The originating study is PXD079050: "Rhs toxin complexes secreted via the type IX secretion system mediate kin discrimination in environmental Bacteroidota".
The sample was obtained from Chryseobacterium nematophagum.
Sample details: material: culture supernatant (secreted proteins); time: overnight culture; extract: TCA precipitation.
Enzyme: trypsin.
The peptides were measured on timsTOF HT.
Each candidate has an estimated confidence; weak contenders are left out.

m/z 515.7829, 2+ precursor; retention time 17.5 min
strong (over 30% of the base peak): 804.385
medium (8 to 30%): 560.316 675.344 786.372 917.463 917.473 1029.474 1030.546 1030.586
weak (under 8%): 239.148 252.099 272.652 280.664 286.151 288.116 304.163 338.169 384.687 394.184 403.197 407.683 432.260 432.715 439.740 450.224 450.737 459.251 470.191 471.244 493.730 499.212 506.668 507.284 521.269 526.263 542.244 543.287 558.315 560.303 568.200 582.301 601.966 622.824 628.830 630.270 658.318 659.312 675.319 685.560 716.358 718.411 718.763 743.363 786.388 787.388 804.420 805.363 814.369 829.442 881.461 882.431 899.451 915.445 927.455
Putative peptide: LLEDQKER - 99%
Mods: none | Molecular formula: C43H75N13O16 | Calculated monoisotopic mass: 1029.5455 Da
Labelled peaks: 280.664 [y4^2], 286.151 [y2-18], 304.163 [y2], 338.169 [y5^2], 394.184 [y6-17^2], 432.260 [y3], 471.244 [b4], 543.287 [y4-17], 560.316 [y4], 658.318 [y5-17], 675.344 [y5], 786.372 [y6-18], 804.385 [y6], 899.451 [y7-18], 917.473 [y7]